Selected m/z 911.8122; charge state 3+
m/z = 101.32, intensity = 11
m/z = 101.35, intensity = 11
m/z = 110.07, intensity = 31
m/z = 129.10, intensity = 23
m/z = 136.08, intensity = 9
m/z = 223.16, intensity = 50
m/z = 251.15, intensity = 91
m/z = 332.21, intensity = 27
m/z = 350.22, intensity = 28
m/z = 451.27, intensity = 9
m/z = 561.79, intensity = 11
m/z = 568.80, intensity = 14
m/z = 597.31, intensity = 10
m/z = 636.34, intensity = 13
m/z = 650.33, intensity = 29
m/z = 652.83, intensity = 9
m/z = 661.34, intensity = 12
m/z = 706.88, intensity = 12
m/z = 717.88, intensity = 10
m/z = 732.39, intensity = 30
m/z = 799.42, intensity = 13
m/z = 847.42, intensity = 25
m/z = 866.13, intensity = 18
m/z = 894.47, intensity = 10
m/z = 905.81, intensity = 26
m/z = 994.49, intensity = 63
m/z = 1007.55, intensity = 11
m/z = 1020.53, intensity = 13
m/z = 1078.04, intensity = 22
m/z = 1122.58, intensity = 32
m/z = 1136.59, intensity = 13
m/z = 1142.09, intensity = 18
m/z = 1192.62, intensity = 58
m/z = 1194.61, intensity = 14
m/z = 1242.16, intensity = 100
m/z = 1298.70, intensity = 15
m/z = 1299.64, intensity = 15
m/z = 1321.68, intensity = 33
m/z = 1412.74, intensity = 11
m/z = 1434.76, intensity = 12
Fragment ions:
- 1242.16: y21^2
- 251.15: b2
- 994.49: y8
- 1192.62: y20^2
- 223.16: a2
- 1321.68: y11
- 1122.58: y9
- 110.07: immonium H
- 732.39: y6
- 650.33: b11^2
- 350.22: b3
- 332.21: b3-18
- 905.81: prec-18^3
- 847.42: y7
- 1078.04: y18^2
- 1142.09: y19^2
- 866.13: y22^3
- 1298.70: y22^2
- 568.80: b10^2
- 799.42: y13^2
- 1136.59: b10
- 1020.53: y17^2
- 1434.76: y12
- 706.88: b12^2
- 661.34: y11^2
- 561.79: y9^2
- 1007.55: b9
- 1412.74: b12
- 717.88: y12^2
- 597.31: y10^2
- 894.47: b8
- 451.27: b4
- 136.08: immonium Y
- 652.83: y11-17^2
Top hit: HLVTKDEAIEYIQAKFDTEVVRE - 0.99
Elemental formula: C122H193N31O40; Precursor error: +4.6 ppm; Explained intensity: 91%; Cleavages seen: 16 of 22; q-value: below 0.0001; From protein: Large ribosomal subunit protein uL5 (rpl5, Q6LXE0); Residues: 159-181; Organism: Methanococcus maripaludis

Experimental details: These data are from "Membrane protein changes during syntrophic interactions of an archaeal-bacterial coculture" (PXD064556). Species listed for the study: Nitratidesulfovibrio vulgaris str. Hildenborough and Methanococcus maripaludis S2. Proteolysis was carried out with trypsin. Which instrument and fragmentation? Orbitrap Exploris 480 and HCD.